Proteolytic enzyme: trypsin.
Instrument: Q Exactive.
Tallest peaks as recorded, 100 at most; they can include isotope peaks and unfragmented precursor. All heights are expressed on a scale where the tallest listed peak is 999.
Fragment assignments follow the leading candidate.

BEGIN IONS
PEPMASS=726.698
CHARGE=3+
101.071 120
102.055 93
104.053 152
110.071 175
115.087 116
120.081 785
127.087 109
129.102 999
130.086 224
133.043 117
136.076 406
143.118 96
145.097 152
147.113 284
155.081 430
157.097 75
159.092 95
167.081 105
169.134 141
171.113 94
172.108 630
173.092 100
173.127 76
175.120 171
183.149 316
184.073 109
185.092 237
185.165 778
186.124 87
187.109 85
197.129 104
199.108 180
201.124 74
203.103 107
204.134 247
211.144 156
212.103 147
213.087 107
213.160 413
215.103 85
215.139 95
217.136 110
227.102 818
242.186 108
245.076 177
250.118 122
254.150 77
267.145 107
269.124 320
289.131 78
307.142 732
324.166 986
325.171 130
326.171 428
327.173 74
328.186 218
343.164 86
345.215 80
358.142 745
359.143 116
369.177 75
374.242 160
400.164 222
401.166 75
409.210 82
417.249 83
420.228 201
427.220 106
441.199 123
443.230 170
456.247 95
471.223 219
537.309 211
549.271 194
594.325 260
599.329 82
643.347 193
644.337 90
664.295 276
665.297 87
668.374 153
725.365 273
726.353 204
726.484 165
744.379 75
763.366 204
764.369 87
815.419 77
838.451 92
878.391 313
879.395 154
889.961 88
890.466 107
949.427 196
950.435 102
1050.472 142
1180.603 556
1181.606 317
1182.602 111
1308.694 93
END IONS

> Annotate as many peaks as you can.
immonium E 102.055, immonium M 104.053, y1-H2O 129.102, y1-NH3 130.086, immonium Y 136.076, y1 147.113, y2-H2O 186.124, y2-NH3 187.109, y2 204.134, b3 212.103, b4 269.124, y4 374.242, b5 400.164, b5 iso1 401.166, y5 537.309, y6 594.325, y8 838.451, y17^2+ 889.961, y17^2+ iso1 890.466, y12 1180.603, y12 iso1 1181.606, y12 iso2 1182.602, y13 1308.694

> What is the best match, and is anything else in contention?
GGPGMPEMLKPSSAIMGYGLGK (prob. 0.99)

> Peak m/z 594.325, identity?
What appears at m/z 594.325 is y6, namely the last 6 residues (GYGLGK), charge 1+.

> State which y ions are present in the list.
y1, y2, y4, y5, y6, y8, y12, y13 and y17.